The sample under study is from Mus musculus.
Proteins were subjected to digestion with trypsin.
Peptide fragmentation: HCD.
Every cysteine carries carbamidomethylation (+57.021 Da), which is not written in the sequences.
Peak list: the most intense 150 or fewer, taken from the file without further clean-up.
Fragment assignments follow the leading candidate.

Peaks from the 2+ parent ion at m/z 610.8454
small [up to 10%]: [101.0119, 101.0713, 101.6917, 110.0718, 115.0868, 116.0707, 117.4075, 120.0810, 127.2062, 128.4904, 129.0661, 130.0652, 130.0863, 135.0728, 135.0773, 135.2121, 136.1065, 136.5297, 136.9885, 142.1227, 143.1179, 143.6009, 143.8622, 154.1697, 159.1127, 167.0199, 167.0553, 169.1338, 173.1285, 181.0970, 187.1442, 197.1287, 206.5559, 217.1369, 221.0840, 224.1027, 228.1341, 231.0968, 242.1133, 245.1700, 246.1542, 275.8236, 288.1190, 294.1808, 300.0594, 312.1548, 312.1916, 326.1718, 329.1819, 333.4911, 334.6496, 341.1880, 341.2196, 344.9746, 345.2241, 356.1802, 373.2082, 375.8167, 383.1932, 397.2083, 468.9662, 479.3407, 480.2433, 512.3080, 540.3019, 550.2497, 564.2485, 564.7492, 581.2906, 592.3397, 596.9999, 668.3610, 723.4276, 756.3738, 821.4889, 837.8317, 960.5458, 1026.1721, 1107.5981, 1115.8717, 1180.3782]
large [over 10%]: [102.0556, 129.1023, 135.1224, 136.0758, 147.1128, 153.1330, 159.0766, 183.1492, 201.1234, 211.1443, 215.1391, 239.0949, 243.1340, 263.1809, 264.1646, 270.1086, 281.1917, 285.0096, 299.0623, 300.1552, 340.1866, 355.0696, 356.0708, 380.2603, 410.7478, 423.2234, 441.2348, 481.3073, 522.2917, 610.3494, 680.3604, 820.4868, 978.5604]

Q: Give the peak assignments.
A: y1 at 153.1330, y2 at 281.1917, y3 at 380.2603, y4 at 481.3073, y6 at 723.4276, y7 at 820.4868, y7^2 at 410.7478, y9 at 978.5604, y10 at 1107.5981, b2 at 243.1340, b3 at 300.1552, y1-18 at 135.1224, y1-17 at 136.1065, y2-18 at 263.1809, y2-17 at 264.1646, y5-18 at 592.3397, y9-18 at 960.5458, b4-18 at 383.1932, b5-18 at 480.2433, a2 at 215.1391, internal GT at 159.0766, internal TV-28 at 173.1285, internal PL-28 at 183.1492, internal TV at 201.1234, internal PL at 211.1443, internal VQ at 228.1341, internal ET at 231.0968, internal EGT-18 at 270.1086, internal EGT at 288.1190, internal TPL-18 at 294.1808, internal TPL at 312.1916, internal TVQ at 329.1819, internal PLE at 340.1866, internal TPLE at 441.2348, internal PLETV at 540.3019, internal PLETVQ at 668.3610, Imm-Q at 101.0713, Imm-E at 102.0556, internal PLE+i at 341.1880, y7+i at 821.4889

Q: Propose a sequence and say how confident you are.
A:
1. IEGTPLETVQK(+6.02) 0.99

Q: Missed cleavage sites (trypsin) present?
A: No.

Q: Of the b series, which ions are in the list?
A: b2 and b3.

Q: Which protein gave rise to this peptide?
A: NADH dehydrogenase [ubiquinone] 1 beta subcomplex subunit 3 (Ndufb3, Q9CQZ6), residues 30 to 40.